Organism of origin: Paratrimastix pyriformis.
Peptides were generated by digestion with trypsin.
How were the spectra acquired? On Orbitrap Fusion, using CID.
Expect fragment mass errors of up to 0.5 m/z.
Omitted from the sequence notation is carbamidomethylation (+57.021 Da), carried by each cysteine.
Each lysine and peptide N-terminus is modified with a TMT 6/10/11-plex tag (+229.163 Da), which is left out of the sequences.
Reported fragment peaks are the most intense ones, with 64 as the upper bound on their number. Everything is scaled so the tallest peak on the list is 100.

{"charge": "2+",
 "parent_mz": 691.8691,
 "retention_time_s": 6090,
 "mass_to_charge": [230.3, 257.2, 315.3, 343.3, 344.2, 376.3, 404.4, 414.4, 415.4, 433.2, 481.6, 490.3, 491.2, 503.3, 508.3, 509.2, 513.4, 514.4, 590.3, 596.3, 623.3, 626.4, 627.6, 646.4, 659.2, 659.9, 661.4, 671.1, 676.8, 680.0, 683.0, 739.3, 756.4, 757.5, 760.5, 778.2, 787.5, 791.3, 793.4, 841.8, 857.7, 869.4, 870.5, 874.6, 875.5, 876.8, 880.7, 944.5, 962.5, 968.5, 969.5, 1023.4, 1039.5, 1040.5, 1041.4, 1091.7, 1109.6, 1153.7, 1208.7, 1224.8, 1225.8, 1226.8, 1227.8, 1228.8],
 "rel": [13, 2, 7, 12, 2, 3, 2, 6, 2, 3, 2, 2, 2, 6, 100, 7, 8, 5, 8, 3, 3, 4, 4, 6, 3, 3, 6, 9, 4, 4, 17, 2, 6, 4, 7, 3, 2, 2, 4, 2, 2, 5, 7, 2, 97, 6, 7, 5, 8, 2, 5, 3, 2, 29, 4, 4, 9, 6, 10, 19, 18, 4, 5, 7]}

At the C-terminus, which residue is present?
It is arginine (R).

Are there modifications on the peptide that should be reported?
Modifications to report: none.

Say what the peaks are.
508.3,y4
623.3,y5
793.4,y7
1040.5,y9
343.3,b1
503.3,b2
590.3,b3
760.5,b5
875.5,b6
962.5,b7
1109.6,b8
1208.7,b9
257.2,y2-NH3
490.3,y4-H2O
1023.4,y9-NH3
944.5,b7-H2O
315.3,a1
661.4,a4
683.0,parent-H2O 2+
509.2,y4 iso1
1041.4,y9 iso1

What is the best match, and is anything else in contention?
ICSVADSFVR (0.99)

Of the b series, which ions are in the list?
b1, b2, b3, b5, b6, b7, b8 and b9.

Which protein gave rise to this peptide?
Uncharacterized protein (PAPYR_3501, A0ABQ8UQY1), residues 668 to 677.

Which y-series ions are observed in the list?
y4, y5, y7 and y9.

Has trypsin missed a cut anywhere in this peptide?
None present.